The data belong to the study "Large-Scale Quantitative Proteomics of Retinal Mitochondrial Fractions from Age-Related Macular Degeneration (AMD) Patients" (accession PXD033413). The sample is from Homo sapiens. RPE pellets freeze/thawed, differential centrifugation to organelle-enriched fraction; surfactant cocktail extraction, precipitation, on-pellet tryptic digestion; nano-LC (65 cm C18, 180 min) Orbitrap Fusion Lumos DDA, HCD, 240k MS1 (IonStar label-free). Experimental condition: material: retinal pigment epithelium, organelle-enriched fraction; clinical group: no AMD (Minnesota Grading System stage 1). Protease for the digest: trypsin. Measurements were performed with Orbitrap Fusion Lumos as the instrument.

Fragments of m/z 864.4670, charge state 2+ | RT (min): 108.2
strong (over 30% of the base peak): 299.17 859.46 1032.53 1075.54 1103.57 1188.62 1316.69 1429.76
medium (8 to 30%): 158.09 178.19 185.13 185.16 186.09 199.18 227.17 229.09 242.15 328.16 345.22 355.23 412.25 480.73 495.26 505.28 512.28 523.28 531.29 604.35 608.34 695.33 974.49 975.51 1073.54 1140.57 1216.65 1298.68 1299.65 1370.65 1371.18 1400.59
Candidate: NALLQLTDSQIADVAR
Reliability: 0.99
Calculated monoisotopic mass: 1726.9214 Da
Mass error: -1.1 ppm
Bonds covered: 9 of 15
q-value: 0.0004
Measured neutral mass: 1726.919 Da
Residues whose order the peaks leave open: N1-A2, S9-I11, A12-D13, V14-R16
Explained peaks:
a2	158.09
internal AL	185.13
b2	186.09
internal LL-CO	199.18
internal LL	227.17
internal LQ	242.15
b3	299.17
y3	345.22
internal LLQ	355.23
b4	412.25
y5	531.29
y8	859.46
y9	974.49
y10	1075.54
y11	1188.62
y12-H2O	1298.68
y12-NH3	1299.65
y12	1316.69
y13	1429.76